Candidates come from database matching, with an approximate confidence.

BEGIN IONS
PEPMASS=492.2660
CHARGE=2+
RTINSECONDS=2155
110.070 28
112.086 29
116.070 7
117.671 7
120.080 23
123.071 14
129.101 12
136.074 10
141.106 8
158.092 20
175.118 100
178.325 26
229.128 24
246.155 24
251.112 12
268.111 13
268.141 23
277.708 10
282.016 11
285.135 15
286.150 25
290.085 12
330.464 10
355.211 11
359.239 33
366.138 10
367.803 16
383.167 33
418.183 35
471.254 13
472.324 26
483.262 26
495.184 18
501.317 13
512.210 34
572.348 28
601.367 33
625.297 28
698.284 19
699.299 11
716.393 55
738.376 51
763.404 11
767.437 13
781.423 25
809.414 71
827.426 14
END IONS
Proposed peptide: [Gln->pyro-Glu]-QRDELLAR, 99%
Modifications: cyclisation to pyroglutamate on the N-terminus | Chemical formula: C41H70N14O14 | Calculated monoisotopic mass: 982.5196 Da | Error: -2.2 ppm | Bonds covered: 6 of 7 | Neutral mass: 982.517 Da | Stretches of unproven order: Q1-R2
Peak identities: y1 at 175.118 | b7 at 809.414 | y6 at 716.393 | b6 at 738.376 | b4 at 512.210 | y3 at 359.239 | b3 at 383.167 | y5 at 601.367 | immonium R-NH3 at 112.086 | b5 at 625.297 | y4 at 472.324 | precursor-H2O++ at 483.262 | a7 at 781.423 | y2-NH3 at 229.128 | y2 at 246.155 | b2 at 268.141 | y1-NH3 at 158.092 | b4-NH3 at 495.184 | b2-NH3 at 251.112 | b3-NH3 at 366.138

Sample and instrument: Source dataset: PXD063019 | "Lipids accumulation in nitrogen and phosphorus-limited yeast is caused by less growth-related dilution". Species in the dataset: Yarrowia lipolytica and Rhodotorula toruloides. The sample: strain: IFO0880; material: cells; method: label-free data-dependent acquisition, Orbitrap Fusion Lumos. Proteolysis: trypsin. Peptides were fragmented with HCD.